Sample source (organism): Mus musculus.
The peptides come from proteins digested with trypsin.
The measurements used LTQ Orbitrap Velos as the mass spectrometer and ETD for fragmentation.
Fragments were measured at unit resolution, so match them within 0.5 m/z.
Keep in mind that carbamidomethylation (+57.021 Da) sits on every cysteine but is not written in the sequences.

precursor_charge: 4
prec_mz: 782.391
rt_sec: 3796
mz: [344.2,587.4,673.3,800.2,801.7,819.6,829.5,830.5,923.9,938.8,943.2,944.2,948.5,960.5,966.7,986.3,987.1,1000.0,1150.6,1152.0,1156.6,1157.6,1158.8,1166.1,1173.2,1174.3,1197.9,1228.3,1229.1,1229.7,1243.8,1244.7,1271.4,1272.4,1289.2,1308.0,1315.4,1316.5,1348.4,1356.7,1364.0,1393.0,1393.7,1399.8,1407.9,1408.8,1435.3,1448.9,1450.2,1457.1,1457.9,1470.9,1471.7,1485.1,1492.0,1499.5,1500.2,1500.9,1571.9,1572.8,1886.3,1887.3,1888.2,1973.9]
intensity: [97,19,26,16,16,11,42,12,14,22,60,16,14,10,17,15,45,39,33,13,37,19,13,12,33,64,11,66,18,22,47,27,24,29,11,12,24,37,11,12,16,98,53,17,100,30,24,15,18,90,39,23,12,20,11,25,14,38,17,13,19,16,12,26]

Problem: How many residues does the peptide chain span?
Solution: A total of 32 residues.

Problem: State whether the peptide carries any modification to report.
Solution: Yes. Modification list: oxidation on M26.

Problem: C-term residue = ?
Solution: Arginine [R].

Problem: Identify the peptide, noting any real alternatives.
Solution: LSPSPSSRITISRATSSSSSSSGVGM[+15.9949]SVGQGR (0.99)

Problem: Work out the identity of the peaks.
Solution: [(344.2, "z3"), (587.4, "z6"), (943.2, "z20^2+"), (1228.3, "z25^2+"), (1315.4, "z27^2+"), (1364.0, "z28^2+"), (1499.5, "z31^2+"), (1000.0, "z31^3+"), (673.3, "c7"), (829.5, "c8"), (1156.6, "c11"), (1243.8, "c12"), (1399.8, "c13"), (1470.9, "c14"), (1571.9, "c15"), (960.5, "c19^2+"), (1197.9, "c25^2+"), (1393.0, "c29^2+"), (1457.1, "c30^2+"), (1271.4, "c26^2+ or z26^2+")]

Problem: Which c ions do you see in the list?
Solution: c7, c8, c11, c12, c13, c14, c15, c19, c25, c29 and c30.

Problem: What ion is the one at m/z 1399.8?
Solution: At m/z 1399.8: c13, corresponding to the first 13 residues (LSPSPSSRITISR), charge 1+.